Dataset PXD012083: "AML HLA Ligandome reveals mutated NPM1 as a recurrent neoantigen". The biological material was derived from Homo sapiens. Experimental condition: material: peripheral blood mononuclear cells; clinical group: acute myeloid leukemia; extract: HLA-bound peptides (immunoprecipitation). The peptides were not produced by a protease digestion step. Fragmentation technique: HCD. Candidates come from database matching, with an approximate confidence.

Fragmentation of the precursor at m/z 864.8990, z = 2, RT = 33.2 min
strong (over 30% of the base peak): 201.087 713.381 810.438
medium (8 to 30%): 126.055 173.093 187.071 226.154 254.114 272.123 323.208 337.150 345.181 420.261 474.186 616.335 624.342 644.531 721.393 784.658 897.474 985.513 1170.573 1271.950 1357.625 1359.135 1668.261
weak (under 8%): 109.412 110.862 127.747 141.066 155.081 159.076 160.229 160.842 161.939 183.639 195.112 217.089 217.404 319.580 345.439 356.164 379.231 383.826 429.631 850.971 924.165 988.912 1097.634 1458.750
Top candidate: EAATGEDASSPPPKTEAA (90%)
Modified residues: none | Molecular formula: C71H113N19O31 | Monoisotopic mass: 1727.7850 Da | Matched intensity: 58% | Cleavages seen: 7 of 17 | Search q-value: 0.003 | Source protein: Synaptic vesicle membrane protein VAT-1 homolog (VAT1, Q99536) | Taxon: Homo sapiens | Measured neutral mass: 1727.783 Da | Order not fixed by the main ion series: E1-A2, T4-E6, D7-S9, P13-A18
Interpreted peaks:
141.066 internal-TG-H2O
159.076 internal-TG
173.093 a2
187.071 internal-GE
195.112 internal-PP
201.087 b2
226.154 internal-PK
254.114 b3-H2O
272.123 b3
323.208 internal-PPK
420.261 internal-PPPK
616.335 y6
713.381 y7
810.438 y8
897.474 y9
1170.573 y12